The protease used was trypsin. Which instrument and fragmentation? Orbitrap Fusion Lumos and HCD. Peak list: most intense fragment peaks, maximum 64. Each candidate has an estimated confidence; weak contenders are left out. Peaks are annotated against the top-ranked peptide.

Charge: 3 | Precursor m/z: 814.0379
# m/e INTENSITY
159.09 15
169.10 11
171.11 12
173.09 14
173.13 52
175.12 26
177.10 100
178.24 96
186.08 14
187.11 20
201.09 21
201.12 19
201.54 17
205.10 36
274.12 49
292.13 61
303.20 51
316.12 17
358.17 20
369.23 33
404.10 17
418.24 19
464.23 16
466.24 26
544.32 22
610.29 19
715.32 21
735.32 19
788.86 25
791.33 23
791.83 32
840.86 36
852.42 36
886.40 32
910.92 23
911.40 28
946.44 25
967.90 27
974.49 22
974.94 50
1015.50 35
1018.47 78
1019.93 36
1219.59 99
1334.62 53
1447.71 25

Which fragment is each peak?
| m/z | ion |
|---|---|
| 303.20 | y3 |
| 418.24 | y4 |
| 852.42 | y7 |
| 1015.50 | y8 |
| 1219.59 | y10 |
| 610.29 | y10(2+) |
| 1334.62 | y11 |
| 1447.71 | y12 |
| 788.86 | y13(2+) |
| 910.92 | y15(2+) |
| 946.44 | y16(2+) |
| 974.94 | y17(2+) |
| 1018.47 | y18(2+) |
| 205.10 | b2 |
| 292.13 | b3 |
| 274.12 | b3-H2O |
| 177.10 | a2 |
| 173.09 | int(AE-CO) |
| 173.13 | int(SL-CO) |
| 201.09 | int(AE) |
| 201.12 | int(SL) |
| 316.12 | int(AED) |

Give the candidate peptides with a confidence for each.
GFSLSGAEDELDGFYYRDDGVK - secure, 99%

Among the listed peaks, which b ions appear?
b2 and b3.

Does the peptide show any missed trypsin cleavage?
1 left uncut: after R17.